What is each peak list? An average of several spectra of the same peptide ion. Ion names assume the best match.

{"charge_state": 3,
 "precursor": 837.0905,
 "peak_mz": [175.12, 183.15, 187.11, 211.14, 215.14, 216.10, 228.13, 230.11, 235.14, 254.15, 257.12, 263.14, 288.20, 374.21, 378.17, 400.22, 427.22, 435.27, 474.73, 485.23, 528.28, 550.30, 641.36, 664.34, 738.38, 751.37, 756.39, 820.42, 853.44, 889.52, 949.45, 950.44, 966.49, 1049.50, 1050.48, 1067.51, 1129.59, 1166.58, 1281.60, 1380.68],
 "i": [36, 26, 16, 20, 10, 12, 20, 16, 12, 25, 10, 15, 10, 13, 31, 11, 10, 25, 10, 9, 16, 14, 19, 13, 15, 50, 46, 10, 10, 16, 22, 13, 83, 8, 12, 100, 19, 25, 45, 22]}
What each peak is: 175.12 (y1), 288.20 (y2), 435.27 (y3), 550.30 (y4), 664.34 (y5), 751.37 (y6), 1067.51 (y9), 1166.58 (y10), 1281.60 (y11), 1380.68 (y12), 400.22 (b4), 528.28 (b5), 641.36 (b6), 756.39 (b7), 853.44 (b8), 1129.59 (b10), 949.45 (y8-NH3), 474.73 (y8-H2O++), 1049.50 (y9-H2O), 1050.48 (y9-NH3), 254.15 (b3-H2O), 738.38 (b7-H2O), 183.15 (internal PI-CO), 211.14 (internal PI), 216.10 (internal QS), 228.13 (internal VQ), 230.11 (internal TQ), 235.14 (internal YV-CO), 257.12 (internal QQ), 263.14 (internal YV), 374.21 (internal PIY), 378.17 (internal YVD), 485.23 (internal QQLD), 950.44 (y8-NH3 isotope)
Potential peptides:
1. ATVQQLDPIYVDVTQSSNDFLR: 99%
PTMs: none
Bonds covered: 15 of 21

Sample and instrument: In terms of species, the sample is from Escherichia coli. Frag. method: HCD.